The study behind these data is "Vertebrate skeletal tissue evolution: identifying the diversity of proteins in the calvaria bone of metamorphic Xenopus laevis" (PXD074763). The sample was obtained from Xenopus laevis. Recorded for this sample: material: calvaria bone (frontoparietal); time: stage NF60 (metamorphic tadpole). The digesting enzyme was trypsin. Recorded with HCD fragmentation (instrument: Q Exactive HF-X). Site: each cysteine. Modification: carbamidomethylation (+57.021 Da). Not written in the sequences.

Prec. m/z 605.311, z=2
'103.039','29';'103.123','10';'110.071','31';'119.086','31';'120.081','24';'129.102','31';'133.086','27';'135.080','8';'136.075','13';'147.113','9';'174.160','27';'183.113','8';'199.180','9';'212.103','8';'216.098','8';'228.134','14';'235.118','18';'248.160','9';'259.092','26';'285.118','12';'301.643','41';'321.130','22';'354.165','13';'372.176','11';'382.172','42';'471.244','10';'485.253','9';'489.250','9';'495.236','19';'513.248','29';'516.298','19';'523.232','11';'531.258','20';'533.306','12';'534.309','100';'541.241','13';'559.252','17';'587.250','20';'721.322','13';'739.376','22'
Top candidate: EEIVPFLPHE
How sure: secure
Other candidates: n/a
Modifications: none
Formula: C57H84N12O17
Calculated mass: 1208.6077 Da
Share of listed intensity explained: 24%
Bonds covered: 5 of 9
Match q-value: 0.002
Measured neutral mass: 1208.607 Da
Fragment annotation: 110.071 (imm H); 120.081 (imm F); 259.092 (b2); 285.118 (y2); 354.165 (b3-H2O); 372.176 (b3); 382.172 (y3); 471.244 (b4); 739.376 (y6)